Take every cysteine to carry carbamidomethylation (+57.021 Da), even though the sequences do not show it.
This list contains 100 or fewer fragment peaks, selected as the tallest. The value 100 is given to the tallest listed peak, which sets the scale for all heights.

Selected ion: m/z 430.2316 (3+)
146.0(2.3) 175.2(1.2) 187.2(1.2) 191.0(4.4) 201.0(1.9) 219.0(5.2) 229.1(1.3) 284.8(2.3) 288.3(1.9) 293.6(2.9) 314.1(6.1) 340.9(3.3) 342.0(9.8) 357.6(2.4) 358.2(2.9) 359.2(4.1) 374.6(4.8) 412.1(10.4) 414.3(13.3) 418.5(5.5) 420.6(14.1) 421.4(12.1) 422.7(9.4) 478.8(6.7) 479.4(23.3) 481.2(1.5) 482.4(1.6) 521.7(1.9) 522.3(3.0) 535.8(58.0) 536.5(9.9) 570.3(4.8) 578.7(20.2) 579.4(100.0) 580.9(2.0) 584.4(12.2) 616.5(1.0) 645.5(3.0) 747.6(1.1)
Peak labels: a2 191.0, b2 219.0, y5-H2O^2+ 284.8, y5^2+ 293.6, y6^2+ 358.2, y7^2+ 422.7, y8^2+ 479.4, y9^2+ 535.8, y10-H2O^2+ 570.3, y10^2+ 579.4
Peptide: MSLIEEEGSK(+4.03)R(+6.02)
Probability: 99%
Not ruled out: none found
PTMs: a SILAC label on K10 and a heavy SILAC label on R11
Formula: C46[13C]6H87[2H]4N15O20S
Monoisotopic mass: 1287.6738 Da
Backbone bonds with an ion: 6 of 10
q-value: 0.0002
Source protein: Glycogen phosphorylase, liver form (PYGL, P06737)
Protein's organism: Homo sapiens
Order taken from the database: E7-R11

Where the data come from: Sample from Homo sapiens. Experimental condition: strain: Flp-In T-REx 293; material: cells; time: 3 h induction. Enzyme used for proteolysis: trypsin. Instrument for these spectra: LTQ Orbitrap Elite. Fragments were measured at unit resolution, so match them within 0.5 m/z.